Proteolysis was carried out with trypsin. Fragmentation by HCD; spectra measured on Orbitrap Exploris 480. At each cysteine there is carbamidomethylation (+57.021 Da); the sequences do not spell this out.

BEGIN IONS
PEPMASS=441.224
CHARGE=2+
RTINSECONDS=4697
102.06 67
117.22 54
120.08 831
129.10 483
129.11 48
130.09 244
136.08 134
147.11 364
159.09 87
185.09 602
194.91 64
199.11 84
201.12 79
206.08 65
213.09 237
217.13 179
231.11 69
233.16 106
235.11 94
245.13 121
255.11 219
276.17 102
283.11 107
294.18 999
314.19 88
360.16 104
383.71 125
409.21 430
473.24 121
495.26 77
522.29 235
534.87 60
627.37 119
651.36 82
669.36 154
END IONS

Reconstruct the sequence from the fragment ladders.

The precursor sits at m/z 441.224 with charge 2+, so the neutral mass is 880.433 Da.

y series (read from the C-terminus; start 19.018, water plus a proton):
y1 147.11: +128.09 = K
y2 294.18: +147.07 = F
y3 409.21: +115.03 = a mass that would fit D
y4 522.29: +113.08 = L/I
y5 669.36: +147.07 = F
Subtract the last y ion from the whole peptide (MH+): 212.08 = perhaps D + P (order unknown)

b series (read from the N-terminus; start 1.007, a proton):
b2 213.09: +212.08 = perhaps D + P (order unknown)
b3 360.16: +147.07 = F
b4 473.24: +113.08 = L/I
Last b ion to whole peptide (MH+, less water): 390.19 = a gap, not read here

Reading, N- to C-terminus: {212.08}FL{115.03}FK (unresolved stretches are given as masses). L is written for L/I.

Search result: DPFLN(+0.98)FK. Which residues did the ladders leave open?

- DP: calculated 212.080, observed 212.08
- N(+0.98): calculated 115.027, observed 115.03
Total: 880.433 Da calculated, 880.433 Da from the precursor.

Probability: 99%
Labelled peaks: 120.08 (F immonium) | 129.10 (y1-H2O) | 130.09 (y1-NH3) | 147.11 (y1) | 185.09 (a2) | 213.09 (b2) | 217.13 (internal-PF-CO) | 245.13 (internal-PF) | 276.17 (y2-H2O) | 294.18 (y2) | 360.16 (b3) | 383.71 (y6 2+) | 409.21 (y3) | 473.24 (b4) | 522.29 (y4) | 669.36 (y5)